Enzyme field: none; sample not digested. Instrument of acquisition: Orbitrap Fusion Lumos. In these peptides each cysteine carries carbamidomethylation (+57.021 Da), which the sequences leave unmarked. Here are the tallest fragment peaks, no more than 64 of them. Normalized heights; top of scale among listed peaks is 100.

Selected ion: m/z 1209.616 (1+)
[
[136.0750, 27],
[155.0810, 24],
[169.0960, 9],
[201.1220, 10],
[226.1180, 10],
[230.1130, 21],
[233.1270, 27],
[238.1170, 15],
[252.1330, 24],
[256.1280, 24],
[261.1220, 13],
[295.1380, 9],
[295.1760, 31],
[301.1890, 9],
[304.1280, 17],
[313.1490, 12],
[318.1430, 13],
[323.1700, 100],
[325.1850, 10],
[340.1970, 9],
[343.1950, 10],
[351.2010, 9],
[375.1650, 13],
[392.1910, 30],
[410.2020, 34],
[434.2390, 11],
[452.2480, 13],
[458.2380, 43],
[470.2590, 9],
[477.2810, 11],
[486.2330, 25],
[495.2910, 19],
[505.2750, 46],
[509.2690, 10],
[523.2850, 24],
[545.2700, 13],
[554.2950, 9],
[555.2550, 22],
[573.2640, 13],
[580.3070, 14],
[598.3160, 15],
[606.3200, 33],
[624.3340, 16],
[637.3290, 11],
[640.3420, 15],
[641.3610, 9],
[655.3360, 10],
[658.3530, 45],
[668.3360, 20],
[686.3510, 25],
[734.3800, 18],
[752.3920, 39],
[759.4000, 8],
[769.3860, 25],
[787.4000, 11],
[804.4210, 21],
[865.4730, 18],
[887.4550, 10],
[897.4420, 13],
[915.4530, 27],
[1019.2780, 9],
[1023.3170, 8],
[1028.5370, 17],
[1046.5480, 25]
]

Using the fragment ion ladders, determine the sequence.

The precursor ion (m/z 1209.616, charge 1+) has a neutral mass of 1208.609 Da.

b series | from N-terminus | start H+ (1.007):
b2 261.1220: +260.1147 = a gap that could be L/I + M(+15.99), or P + Y
b3 318.1430: +57.0210 = G
b5 486.2330: +168.0900 = a gap that could be A + P
b6 573.2640: +87.0310 = S
b7 686.3510: +113.0870 = L/I
b8 787.4000: +101.0490 = T
b9 915.4530: +128.0530 = Q
b10 1028.5370: +113.0840 = L/I
Gap from the last b ion to MH+ - H2O: 163.07 = Y

Result: <gap 260.1147>G<gap 168.0900>SLTQLY, incomplete where a mass is shown. Mass does not tell L from I, so L stands for either.

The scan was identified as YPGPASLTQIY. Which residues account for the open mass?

YP accounts for the 260.1147 gap (calc. 260.116).
PA accounts for the 168.0900 gap (calc. 168.090).
The whole peptide comes to 1208.608 Da, against 1208.609 measured.

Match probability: 0.99
What each peak is:
m/z 323.1700: int. PGPA
m/z 658.3530: a_7
m/z 458.2380: a_5
m/z 410.2020: int. PGPAS
m/z 136.0750: immonium Y
m/z 233.1270: a_2
m/z 915.4530: b_9
m/z 769.3860: b_8-H2O
m/z 686.3510: b_7
m/z 486.2330: b_5
m/z 1046.5480: y_10
m/z 256.1280: int. PAS
m/z 523.2850: int. PGPASL
m/z 252.1330: int. PGP
m/z 555.2550: b_6-H2O
m/z 668.3360: b_7-H2O
m/z 1028.5370: b_10
m/z 598.3160: int. PASLTQ
m/z 238.1170: int. PAS-H2O
m/z 261.1220: b_2
m/z 573.2640: b_6
m/z 545.2700: a_6
m/z 897.4420: b_9-H2O
m/z 318.1430: b_3
m/z 313.1490: int. GPAS
m/z 787.4000: b_8
m/z 226.1180: int. GPA
m/z 887.4550: a_9
m/z 325.1850: int. LTQ-H2O
m/z 343.1950: int. LTQ
m/z 470.2590: int. PASLT
m/z 759.4000: a_8